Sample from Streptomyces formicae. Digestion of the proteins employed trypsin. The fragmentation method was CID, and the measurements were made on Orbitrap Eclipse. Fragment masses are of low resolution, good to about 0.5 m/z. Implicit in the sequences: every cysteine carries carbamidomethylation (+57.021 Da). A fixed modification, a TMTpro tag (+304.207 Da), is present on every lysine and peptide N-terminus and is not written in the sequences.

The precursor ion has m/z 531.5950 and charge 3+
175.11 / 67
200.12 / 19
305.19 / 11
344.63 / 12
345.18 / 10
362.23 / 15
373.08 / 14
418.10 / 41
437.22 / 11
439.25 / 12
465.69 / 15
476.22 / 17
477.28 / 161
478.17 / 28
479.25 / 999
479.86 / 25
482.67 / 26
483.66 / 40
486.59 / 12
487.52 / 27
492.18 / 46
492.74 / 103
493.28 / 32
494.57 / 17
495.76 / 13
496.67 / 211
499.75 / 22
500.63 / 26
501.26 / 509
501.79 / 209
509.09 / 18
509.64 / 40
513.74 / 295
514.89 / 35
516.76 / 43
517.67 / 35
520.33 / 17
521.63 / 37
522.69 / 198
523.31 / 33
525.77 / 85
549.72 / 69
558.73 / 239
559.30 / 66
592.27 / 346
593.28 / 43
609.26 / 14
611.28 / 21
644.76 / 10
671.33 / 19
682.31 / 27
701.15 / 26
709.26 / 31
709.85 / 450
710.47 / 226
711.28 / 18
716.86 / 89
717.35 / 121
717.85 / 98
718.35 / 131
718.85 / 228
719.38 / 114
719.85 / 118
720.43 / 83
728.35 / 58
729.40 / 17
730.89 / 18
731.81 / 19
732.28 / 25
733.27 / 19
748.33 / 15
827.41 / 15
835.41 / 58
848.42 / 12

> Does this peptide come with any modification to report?
No modification to report.

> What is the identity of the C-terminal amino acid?
Arginine [R].

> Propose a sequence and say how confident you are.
{"GDDQQGGGRQDR": "confident, 99%"}

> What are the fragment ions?
175.11	y1
418.10	y3
477.28	b2
478.17	b2 13C
492.74	y9-NH3++ or y9-H2O++
501.26	y9++
525.77	precursor-H2O+++
558.73	y10++
592.27	b3
593.28	b3 13C
709.85	b11++
728.35	y7-NH3
729.40	y7-NH3 13C

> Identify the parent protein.
Transcription termination factor Rho (rho, A0A291QGB5), residues 224 to 235.

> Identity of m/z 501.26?
The peak at m/z 501.26 belongs to y9++, i.e. the last 9 residues (QQGGGRQDR), charge 2+.

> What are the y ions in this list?
y1, y3, y9 and y10.

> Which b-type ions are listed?
b2, b3 and b11.